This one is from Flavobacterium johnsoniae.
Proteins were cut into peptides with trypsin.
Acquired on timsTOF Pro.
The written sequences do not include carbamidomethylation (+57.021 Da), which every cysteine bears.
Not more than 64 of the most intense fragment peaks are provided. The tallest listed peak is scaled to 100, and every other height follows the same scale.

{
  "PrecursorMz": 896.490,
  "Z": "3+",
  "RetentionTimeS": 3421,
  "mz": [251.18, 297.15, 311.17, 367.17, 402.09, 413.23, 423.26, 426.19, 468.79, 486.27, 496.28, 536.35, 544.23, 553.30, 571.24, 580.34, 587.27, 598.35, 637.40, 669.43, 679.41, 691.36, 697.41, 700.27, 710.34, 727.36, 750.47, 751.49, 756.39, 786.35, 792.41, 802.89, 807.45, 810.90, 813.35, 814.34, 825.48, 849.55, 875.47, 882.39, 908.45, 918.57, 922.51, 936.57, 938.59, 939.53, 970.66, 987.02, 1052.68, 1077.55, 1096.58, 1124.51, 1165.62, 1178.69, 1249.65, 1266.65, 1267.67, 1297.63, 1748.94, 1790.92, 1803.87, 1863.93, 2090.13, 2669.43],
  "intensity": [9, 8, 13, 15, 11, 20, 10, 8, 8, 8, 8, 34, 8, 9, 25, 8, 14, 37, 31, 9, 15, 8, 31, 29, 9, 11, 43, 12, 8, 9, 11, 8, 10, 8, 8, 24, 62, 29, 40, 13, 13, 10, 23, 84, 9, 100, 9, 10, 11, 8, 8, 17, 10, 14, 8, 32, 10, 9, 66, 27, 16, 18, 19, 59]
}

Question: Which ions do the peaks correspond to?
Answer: b9 939.53; y8 936.57; y16 1748.94; b8 825.48; y6 750.47; b6 598.35; y4 536.35; b12 1266.65; b7 697.41; y5 637.40; y7 849.55; int(PETGGE) 571.24; b9-NH3 922.51; y19 2090.13; b7-H2O 679.41; y10 1178.69; b11 1165.62; y8-H2O 918.57; y18-H2O++ 987.02; y3 423.26; a7 669.43; b12-NH3 1249.65; b6-H2O 580.34; y8++ 468.79

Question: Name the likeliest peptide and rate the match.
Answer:
1. VLGSIQVQNPETGGEEISVLTLIYK (0.99)